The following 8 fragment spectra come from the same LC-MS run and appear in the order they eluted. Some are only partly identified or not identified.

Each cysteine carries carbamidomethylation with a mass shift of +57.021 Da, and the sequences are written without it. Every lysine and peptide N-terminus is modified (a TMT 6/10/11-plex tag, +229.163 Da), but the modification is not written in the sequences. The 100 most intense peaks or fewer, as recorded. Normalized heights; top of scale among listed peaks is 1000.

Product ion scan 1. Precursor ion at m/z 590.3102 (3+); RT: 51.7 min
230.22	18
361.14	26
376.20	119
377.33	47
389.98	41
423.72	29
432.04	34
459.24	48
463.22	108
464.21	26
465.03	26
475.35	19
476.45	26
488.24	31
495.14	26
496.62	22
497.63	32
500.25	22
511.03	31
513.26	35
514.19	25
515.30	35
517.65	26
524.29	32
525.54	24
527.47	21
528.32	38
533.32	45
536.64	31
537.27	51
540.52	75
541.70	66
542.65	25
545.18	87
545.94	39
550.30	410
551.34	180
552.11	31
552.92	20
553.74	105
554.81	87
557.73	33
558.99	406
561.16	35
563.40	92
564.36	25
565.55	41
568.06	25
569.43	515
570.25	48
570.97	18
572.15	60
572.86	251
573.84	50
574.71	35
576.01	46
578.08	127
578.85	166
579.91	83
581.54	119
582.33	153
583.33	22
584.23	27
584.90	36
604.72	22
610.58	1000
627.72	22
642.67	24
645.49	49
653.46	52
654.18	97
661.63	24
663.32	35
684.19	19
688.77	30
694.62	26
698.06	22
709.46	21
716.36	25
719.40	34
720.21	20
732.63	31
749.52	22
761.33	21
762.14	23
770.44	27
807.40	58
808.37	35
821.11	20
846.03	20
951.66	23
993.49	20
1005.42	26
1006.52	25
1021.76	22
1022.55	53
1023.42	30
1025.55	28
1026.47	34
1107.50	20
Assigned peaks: [(376.20, "y1"), (459.24, "b2"), (463.22, "y2"), (464.21, "y2 M+1"), (545.18, "b7-H2O^2 or b7-NH3^2"), (550.30, "y3"), (551.34, "y3 M+1"), (553.74, "b7^2"), (582.33, "y8-H2O^2"), (610.58, "b8^2"), (654.18, "b9^2"), (663.32, "y4"), (716.36, "b4")]
Suggested sequence: QTEQM(+15.99)ENISSK
Certainty: fairly high
Chemical formula: C67[13C]8H127N17[15N]2O27S | Intensity explained: 36%

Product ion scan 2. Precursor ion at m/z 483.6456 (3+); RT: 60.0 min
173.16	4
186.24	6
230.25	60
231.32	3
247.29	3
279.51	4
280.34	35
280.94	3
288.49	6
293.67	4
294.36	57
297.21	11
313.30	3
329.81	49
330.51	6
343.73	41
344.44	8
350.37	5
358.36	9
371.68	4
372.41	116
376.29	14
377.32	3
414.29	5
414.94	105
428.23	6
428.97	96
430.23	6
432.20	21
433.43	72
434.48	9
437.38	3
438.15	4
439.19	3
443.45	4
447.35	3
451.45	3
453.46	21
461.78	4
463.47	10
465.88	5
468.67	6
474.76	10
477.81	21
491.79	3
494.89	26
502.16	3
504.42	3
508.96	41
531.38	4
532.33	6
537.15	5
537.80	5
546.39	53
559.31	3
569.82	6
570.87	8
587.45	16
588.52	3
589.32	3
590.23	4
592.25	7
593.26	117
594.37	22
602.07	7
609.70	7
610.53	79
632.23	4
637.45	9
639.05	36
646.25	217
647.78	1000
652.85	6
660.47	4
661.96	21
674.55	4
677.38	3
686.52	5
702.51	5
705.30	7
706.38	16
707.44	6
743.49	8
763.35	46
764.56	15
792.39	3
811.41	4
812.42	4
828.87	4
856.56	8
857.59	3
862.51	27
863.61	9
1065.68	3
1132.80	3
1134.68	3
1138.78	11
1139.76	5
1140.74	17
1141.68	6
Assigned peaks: [(294.36, "b1^2"), (343.73, "b2^2"), (372.41, "b3^2"), (428.97, "b4^2"), (432.20, "y6^2"), (433.43, "y2"), (434.48, "y2 M+1"), (477.81, "prec-H2O^3"), (508.96, "b5^2"), (593.26, "y3"), (594.37, "y3 M+1"), (763.35, "y5"), (862.51, "y6"), (863.61, "y6 M+1")]
Suggested sequence: KVGICGK
Certainty: high
Chemical formula: C56[13C]12H120N13[15N]3O15S | Intensity explained: 25%

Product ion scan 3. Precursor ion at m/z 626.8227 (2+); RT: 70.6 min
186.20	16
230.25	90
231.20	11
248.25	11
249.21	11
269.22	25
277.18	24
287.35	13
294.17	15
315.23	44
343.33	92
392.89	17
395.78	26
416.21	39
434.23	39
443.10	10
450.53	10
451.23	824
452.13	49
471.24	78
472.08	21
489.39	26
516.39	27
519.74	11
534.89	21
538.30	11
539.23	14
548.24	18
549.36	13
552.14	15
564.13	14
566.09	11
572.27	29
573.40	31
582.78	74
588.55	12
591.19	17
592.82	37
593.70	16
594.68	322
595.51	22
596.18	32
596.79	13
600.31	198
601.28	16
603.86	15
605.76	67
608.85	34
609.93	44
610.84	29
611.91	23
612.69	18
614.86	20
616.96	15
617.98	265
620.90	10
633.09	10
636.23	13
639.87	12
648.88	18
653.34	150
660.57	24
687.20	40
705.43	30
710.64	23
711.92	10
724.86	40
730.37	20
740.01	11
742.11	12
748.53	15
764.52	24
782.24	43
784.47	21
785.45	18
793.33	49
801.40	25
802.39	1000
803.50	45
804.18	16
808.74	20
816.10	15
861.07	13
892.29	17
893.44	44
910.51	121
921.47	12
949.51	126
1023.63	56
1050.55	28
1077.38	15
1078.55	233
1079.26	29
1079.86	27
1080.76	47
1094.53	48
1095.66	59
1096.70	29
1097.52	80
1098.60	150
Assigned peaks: [(315.23, "a1"), (343.33, "b1"), (434.23, "y3-NH3"), (451.23, "y3"), (452.13, "y3 M+1"), (471.24, "b2"), (472.08, "b2 M+1"), (600.31, "b3"), (601.28, "b3 M+1"), (617.98, "prec-H2O^2"), (653.34, "y5"), (784.47, "b5-H2O"), (802.39, "b5"), (803.50, "b5 M+1"), (893.44, "y7-NH3"), (910.51, "y7"), (949.51, "b6"), (1050.55, "a7"), (1078.55, "b7")]
Suggested sequence: LQESDFER
Certainty: high
Chemical formula: C51[13C]4H86N13[15N]O19 | Intensity explained: 58%

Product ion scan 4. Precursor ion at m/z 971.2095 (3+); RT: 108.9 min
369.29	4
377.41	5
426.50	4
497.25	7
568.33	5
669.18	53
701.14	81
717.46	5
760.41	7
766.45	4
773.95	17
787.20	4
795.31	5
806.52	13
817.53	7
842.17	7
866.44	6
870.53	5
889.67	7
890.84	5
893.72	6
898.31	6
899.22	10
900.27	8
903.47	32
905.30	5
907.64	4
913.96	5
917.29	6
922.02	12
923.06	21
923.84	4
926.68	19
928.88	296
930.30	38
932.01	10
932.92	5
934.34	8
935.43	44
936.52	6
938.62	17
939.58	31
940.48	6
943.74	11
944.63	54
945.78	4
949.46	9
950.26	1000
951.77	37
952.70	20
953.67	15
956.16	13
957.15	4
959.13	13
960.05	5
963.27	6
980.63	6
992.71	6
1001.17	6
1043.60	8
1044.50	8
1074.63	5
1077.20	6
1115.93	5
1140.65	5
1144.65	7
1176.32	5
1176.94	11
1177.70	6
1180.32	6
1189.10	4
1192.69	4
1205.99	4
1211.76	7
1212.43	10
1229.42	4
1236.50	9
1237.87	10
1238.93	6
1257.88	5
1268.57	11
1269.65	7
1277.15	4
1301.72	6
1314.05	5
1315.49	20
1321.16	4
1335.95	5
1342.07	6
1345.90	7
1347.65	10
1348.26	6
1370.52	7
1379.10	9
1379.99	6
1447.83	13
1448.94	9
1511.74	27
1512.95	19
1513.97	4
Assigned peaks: [(701.14, "b9^2"), (930.30, "b7"), (935.43, "y14^2"), (1511.74, "y13")]
Suggested sequence: M(+15.99)LAAQGLIKPISVNSSQM(+15.99)IYTR
Certainty: low

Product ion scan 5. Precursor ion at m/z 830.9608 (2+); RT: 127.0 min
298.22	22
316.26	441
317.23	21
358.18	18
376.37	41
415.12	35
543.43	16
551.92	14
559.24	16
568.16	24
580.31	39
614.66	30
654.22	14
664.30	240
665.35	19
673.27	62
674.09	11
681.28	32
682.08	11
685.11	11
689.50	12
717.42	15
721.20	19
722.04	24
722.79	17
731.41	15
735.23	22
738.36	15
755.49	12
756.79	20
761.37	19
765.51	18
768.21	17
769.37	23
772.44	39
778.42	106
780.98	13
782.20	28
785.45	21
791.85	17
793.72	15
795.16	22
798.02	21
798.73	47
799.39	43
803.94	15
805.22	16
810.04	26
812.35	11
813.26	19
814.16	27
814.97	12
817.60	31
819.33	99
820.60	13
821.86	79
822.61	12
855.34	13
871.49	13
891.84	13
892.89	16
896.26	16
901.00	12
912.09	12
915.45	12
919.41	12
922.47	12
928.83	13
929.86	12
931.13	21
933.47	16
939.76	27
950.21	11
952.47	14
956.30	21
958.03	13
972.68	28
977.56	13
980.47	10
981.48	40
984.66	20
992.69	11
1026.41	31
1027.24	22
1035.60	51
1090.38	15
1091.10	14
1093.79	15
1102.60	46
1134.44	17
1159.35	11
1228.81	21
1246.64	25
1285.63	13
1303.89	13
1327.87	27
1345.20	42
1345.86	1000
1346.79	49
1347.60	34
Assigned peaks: [(298.22, "y3-H2O"), (316.26, "y3"), (415.12, "y4"), (664.30, "b4-NH3"), (665.35, "b4-NH3 M+1"), (681.28, "b4"), (682.08, "b4 M+1"), (778.42, "b6-NH3"), (1102.60, "b9"), (1246.64, "b11"), (1345.86, "b12"), (1346.79, "b12 M+1")]
Suggested sequence: QPILGGGSYGSVPLS
Certainty: high
Chemical formula: C72[13C]4H122N17[15N]O23 | Intensity explained: 51%

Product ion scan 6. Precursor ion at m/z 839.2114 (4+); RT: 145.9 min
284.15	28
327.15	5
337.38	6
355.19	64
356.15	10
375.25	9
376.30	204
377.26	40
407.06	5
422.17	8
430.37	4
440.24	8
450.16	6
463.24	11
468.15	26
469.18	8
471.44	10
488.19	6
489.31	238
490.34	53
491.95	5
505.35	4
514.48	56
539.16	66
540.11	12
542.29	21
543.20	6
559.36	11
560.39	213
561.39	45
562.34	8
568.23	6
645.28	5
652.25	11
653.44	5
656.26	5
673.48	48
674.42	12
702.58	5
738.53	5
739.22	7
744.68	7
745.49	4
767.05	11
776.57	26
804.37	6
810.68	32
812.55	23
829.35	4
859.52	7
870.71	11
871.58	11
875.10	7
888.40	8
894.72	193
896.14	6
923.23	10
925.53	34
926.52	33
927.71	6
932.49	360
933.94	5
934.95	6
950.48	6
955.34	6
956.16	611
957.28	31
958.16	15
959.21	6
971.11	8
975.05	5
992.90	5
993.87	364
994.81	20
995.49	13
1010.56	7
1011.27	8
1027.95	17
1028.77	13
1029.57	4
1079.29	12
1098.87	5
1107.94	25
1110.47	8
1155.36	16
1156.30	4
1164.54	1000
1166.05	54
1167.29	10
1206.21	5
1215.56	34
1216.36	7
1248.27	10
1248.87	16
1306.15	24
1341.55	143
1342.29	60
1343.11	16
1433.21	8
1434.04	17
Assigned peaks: [(376.30, "y1"), (377.26, "y1 M+1"), (489.31, "y2"), (490.34, "y2 M+1"), (514.48, "y8^2"), (542.29, "y3-H2O"), (543.20, "y3-H2O M+1"), (560.39, "y3"), (561.39, "y3 M+1"), (673.48, "y4"), (674.42, "y4 M+1"), (810.68, "y21^3"), (812.55, "b5"), (925.53, "b6"), (1164.54, "b19^2"), (1306.15, "b22^2"), (1341.55, "b23^2")]
Suggested sequence: LNQLNLPLYDGDYEAAHGLPADAIALK
Certainty: fairly high
Chemical formula: C147[13C]8H243N35[15N]2O45 | Intensity explained: 46%

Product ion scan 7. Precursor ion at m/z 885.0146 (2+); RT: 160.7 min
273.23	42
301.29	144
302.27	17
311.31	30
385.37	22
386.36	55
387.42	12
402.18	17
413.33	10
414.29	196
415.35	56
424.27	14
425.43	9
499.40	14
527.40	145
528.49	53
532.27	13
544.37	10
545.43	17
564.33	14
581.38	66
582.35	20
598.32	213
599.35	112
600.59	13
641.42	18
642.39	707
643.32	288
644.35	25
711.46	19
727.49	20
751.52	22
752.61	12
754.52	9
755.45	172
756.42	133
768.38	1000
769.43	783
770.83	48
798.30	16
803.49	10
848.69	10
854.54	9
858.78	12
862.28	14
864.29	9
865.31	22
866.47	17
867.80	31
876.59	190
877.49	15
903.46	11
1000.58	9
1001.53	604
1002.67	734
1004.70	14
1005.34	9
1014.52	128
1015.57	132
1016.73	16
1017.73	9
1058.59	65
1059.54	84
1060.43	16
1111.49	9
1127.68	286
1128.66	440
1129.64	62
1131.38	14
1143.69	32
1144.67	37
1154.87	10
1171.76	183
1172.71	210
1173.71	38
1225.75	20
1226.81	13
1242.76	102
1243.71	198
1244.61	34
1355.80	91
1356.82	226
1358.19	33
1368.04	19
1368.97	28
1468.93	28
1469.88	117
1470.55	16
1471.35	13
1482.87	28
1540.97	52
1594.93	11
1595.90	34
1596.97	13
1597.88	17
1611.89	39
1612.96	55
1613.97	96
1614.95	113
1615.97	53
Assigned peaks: [(273.23, "a1"), (301.29, "b1"), (386.36, "a2"), (414.29, "b2"), (415.35, "b2 M+1"), (527.40, "b3"), (528.49, "b3 M+1"), (581.38, "y5-NH3"), (582.35, "y5-NH3 M+1"), (598.32, "y5"), (599.35, "y5 M+1"), (642.39, "b4"), (643.32, "b4 M+1"), (751.52, "y7-NH3"), (752.61, "y7-NH3 M+1"), (755.45, "b5"), (768.38, "y7"), (1001.53, "b7"), (1014.52, "y9"), (1058.59, "b8"), (1127.68, "y10"), (1143.69, "a9"), (1171.76, "b9"), (1242.76, "y11"), (1355.80, "y12"), (1468.93, "y13")]
Suggested sequence: ALLDIMDGLPVNIR
Certainty: low
Next best: AILDIMDGLPVNIR - low
The I/L forms fit the peaks equally well.

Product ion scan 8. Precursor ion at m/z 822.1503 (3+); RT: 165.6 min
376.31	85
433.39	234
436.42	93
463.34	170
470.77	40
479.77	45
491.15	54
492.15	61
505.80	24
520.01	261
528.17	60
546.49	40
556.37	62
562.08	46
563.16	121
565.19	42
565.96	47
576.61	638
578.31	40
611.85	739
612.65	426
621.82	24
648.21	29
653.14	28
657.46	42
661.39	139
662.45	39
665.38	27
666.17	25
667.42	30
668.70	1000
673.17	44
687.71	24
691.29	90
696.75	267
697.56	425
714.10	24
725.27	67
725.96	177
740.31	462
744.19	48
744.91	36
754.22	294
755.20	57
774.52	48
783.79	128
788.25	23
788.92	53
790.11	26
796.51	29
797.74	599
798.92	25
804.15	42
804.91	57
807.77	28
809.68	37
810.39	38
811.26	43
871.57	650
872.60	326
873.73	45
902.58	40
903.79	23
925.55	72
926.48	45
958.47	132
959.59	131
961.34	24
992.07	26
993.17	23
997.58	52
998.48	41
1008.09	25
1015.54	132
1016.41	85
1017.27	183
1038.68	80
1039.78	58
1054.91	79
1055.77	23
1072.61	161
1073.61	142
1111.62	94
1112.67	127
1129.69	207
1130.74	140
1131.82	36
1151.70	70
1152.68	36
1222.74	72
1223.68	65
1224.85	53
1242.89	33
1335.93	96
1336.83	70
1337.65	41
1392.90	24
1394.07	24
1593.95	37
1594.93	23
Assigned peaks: [(376.31, "y1"), (433.39, "y2"), (436.42, "y6^2"), (463.34, "b6^2"), (520.01, "b7^2"), (546.49, "y3"), (576.61, "b8^2"), (611.85, "b9^2"), (621.82, "y11^2"), (657.46, "y12^2"), (661.39, "y4"), (662.45, "y4 M+1"), (668.70, "b10^2"), (696.75, "b11^2"), (714.10, "y13^2"), (754.22, "b13^2"), (774.52, "y5"), (797.74, "b14^2"), (871.57, "y6"), (872.60, "y6 M+1"), (925.55, "b6"), (926.48, "b6 M+1"), (958.47, "y7"), (997.58, "y8-H2O"), (998.48, "y8-H2O M+1"), (1015.54, "y8"), (1016.41, "y8 M+1"), (1038.68, "b7"), (1039.78, "b7 M+1"), (1072.61, "y9"), (1111.62, "y10-H2O"), (1112.67, "y10-NH3"), (1129.69, "y10"), (1130.74, "y10 M+1"), (1151.70, "b8"), (1152.68, "b8 M+1"), (1222.74, "b9"), (1223.68, "b9 M+1"), (1335.93, "b10"), (1336.83, "b10 M+1"), (1392.90, "b11"), (1394.07, "b11 M+1"), (1593.95, "b14"), (1594.93, "b14 M+1")]
Suggested sequence: ALNPNWILAIGGGSPIDLGK
Certainty: high
Chemical formula: C108[13C]8H188N26[15N]2O30 | Intensity explained: 65%

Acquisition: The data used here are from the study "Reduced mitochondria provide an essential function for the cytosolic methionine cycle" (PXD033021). This sample is of Paratrimastix pyriformis origin. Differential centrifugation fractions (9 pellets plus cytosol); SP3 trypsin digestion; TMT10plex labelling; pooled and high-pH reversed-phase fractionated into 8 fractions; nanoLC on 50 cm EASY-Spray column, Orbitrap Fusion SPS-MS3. Sample details: material: cells; tmt channels: differential centrifugation subcellular fractions (LOPIT). Proteins were cut into peptides with trypsin. Measured on Orbitrap Fusion (CID). Fragment masses are of low resolution, good to about 0.5 m/z.